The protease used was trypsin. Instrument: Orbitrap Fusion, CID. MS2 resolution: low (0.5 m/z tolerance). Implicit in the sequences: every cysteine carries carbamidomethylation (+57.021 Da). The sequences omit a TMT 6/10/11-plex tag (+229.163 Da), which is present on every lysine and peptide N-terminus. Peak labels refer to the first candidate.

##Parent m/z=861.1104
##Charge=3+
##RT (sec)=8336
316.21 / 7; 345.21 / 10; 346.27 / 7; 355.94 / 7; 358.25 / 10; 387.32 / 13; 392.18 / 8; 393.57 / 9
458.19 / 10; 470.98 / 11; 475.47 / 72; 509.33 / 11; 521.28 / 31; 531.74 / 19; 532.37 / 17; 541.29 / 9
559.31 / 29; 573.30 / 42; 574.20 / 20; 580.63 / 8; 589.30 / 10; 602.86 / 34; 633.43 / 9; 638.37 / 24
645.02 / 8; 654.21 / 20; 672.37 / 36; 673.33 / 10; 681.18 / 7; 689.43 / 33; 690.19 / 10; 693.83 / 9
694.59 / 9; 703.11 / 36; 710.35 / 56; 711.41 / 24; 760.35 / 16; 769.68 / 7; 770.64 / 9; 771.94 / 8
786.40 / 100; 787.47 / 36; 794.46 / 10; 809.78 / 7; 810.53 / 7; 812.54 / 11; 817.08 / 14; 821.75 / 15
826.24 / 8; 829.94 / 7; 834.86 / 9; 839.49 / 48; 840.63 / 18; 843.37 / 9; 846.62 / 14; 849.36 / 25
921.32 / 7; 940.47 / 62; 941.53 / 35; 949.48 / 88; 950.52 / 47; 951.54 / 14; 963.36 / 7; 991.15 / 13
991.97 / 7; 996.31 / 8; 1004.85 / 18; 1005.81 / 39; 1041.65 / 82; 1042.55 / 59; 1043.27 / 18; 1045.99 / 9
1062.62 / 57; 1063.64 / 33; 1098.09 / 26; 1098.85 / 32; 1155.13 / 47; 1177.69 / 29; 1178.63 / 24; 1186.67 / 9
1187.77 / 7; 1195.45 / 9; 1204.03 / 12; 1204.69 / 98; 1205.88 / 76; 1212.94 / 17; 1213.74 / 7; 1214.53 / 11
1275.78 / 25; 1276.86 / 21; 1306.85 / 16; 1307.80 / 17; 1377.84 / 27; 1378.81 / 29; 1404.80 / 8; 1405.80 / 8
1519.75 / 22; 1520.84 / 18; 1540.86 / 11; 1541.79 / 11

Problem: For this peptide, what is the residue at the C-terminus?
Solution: That is arginine (R).

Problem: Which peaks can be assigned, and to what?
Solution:
387.32	y3 +IVR
573.30	y4 +W
710.35	y5 +H
355.94	y5++
839.49	y6 +E
940.47	y7 +T
1041.65	y8 +T
521.28	y8++
602.86	y9++ +Y
638.37	y10++ +A
1404.80	y11 +E
703.11	y11++
1519.75	y12 +D
760.35	y12++
817.08	y13++ +I
345.21	b1 +D
458.19	b2 +I
559.31	b3 +T
672.37	b4 +L
786.40	b5 +N
949.48	b6 +Y
1177.69	b8 +ID
1377.84	b10 +EA
689.43	b10++
1540.86	b11 +Y
1004.85	b15++
1098.09	b16++ +W
1204.03	b18++ +IV
541.29	b3-H2O
645.02	b9-H2O++
812.54	b12-H2O++
1062.62	b7 or y17++
574.20	y4 isotope
673.33	b4 isotope
711.41	y5 isotope
787.47	b5 isotope
840.63	y6 isotope
941.53	y7 isotope
950.52	b6 isotope
1042.55	y8 isotope
1178.63	b8 isotope
1378.81	b10 isotope
1405.80	y11 isotope
1520.84	y12 isotope
1541.79	b11 isotope

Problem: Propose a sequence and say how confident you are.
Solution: DITLNYIDEAYTTEHWIVR (confidence 0.99)

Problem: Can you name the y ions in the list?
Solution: y3, y4, y5, y6, y7, y8, y9, y10, y11, y12 and y13.